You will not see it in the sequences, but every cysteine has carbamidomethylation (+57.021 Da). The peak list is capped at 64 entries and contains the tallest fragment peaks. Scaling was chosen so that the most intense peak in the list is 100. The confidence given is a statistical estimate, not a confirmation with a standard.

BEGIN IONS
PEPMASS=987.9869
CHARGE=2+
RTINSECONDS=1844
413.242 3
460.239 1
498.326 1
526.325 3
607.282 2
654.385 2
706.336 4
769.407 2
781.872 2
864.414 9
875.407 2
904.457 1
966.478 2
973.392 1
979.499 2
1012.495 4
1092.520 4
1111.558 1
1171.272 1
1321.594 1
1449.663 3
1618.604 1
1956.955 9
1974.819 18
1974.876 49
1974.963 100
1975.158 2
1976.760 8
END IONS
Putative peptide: ILDALQDNEVGTVM[+15.9949]DPTK (almost certain, 99%)
PTMs: oxidation on M14; Formula: C83H139N21O32S; Share of listed intensity explained: 60%; Cleavages seen: 10 of 17; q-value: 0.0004
Fragment matches: 1974.963: prec; 864.414: y8; 706.336: y6; 1012.495: b9; 1092.520: y10; 413.242: b4; 1449.663: y13; 526.325: b5; 769.407: b7; 781.872: y14++; 607.282: y5; 654.385: b6; 1321.594: y12; 498.326: a5; 1111.558: b10; 460.239: y4

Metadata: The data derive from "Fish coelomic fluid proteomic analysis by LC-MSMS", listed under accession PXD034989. Conditions of this sample: organism: Oncorhynchus mykiss. Digestion: trypsin. MS used: timsTOF Pro.